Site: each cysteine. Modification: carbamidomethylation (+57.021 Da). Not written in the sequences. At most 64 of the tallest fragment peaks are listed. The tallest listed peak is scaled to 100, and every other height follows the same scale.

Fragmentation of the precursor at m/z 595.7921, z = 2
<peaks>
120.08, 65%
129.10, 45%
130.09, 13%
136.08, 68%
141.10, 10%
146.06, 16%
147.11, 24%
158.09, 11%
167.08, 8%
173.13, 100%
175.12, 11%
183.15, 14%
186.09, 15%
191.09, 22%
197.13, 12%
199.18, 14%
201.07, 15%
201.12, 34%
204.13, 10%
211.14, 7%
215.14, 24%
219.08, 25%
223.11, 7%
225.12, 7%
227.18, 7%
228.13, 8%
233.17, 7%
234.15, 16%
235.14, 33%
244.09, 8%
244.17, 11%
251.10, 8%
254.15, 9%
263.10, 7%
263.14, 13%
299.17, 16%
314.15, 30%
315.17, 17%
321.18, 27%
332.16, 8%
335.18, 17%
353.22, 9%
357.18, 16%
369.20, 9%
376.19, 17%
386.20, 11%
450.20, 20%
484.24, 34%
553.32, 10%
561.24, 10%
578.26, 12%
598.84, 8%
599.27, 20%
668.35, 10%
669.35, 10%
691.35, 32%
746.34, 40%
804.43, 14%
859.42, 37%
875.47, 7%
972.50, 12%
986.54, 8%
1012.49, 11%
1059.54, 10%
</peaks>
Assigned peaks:
  147.11 y1
  234.15 y2
  321.18 y3
  484.24 y4
  599.27 y5
  746.34 y6
  859.42 y7
  972.50 y8
  1059.54 y9
  219.08 b2
  332.16 b3
  129.10 y1-H2O
  130.09 y1-NH3
  201.07 b2-H2O
  314.15 b3-H2O
  191.09 a2
  376.19 LFD internal
  120.08 F immonium
  136.08 Y immonium
Interpretation: MSILFDYSSK (99%)
Molecular formula: C54H83N11O17S
Theoretical neutral mass: 1189.5689 Da
Mass error: +0.6 ppm
Cleavages seen: 9 of 9
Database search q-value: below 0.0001
From protein: NH(3)-dependent NAD(+) synthetase (nadE, Q8REA7)
Protein's organism: Fusobacterium nucleatum
Measured neutral mass: 1189.570 Da

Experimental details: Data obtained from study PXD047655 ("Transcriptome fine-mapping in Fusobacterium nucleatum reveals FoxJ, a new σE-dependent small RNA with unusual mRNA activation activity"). The specimen is from Fusobacterium nucleatum subsp. nucleatum ATCC 23726. Gel band excision with in-gel trypsin digestion, or reduction/alkylation, acetone precipitation, Lys-C/trypsin digestion of total protein; nanoLC-MS/MS on Orbitrap Fusion ETD with EASY-nLC 1000; MaxQuant label-free quantification. Sample conditions: strain: ATCC 23726; material: cells; genome: NZ_CP028109.1. Proteins were proteolysed with trypsin. Spectra were recorded on Orbitrap Fusion using HCD fragmentation.